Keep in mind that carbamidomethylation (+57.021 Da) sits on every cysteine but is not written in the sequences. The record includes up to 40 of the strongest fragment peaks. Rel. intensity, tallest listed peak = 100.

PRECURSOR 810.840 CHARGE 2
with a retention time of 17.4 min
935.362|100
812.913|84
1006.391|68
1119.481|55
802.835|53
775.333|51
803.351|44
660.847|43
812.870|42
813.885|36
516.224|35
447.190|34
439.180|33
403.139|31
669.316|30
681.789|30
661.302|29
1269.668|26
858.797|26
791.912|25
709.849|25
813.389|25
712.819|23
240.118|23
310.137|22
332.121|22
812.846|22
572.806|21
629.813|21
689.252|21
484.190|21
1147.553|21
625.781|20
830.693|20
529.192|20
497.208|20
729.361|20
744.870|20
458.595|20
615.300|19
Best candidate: VADSELACEQAHQY
Posterior probability: 90%
Could also be: none in contention
Formula: C67H101N19O26S
Calculated mass: 1619.6886 Da
Backbone bonds with an ion: 6 of 13
Order not shown by the fragments: V1-E5, E9-A11, Q13-Y14
Ions assigned: 310.137: y2+, 447.190: y3+, 615.300: b6+, 775.333: y6+, 935.362: y7+, 1006.391: y8+, 1119.481: y9+

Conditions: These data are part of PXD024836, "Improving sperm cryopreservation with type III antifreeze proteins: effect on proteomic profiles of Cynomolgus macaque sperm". Sample details: organism: Macaca fascicularis; material: sperm. Protein cleavage by trypsin. The experiment used timsTOF Pro as its mass spectrometer.